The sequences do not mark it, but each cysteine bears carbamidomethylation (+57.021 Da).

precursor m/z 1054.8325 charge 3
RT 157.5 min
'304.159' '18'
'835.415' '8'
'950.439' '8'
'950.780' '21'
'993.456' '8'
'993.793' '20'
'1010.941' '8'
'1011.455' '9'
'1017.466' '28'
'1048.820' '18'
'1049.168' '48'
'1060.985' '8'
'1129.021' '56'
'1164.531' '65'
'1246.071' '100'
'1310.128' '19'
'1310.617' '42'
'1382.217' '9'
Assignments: 304.16 y2, 1010.94 y17^2, 1129.02 y19^2, 1164.53 y20^2, 1246.07 y21^2, 1310.13 y22^2, 950.44 y24^3, 993.46 y25^3, 835.42 b7, 1048.82 precursor-H2O^3, 1049.17 precursor-NH3^3, 950.78 y24^3 iso1, 993.79 y25^3 iso1
Top candidate: IAETEKYAHVTFFFSGGREEPFEGEER
Conf.: 60%
Runners-up: something else (40%)

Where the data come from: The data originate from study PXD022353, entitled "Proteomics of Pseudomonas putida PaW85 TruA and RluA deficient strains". Sample organism: Pseudomonas putida KT2440. Protein cleavage by trypsin. The mass spectrometer used for acquisition was LTQ Orbitrap XL.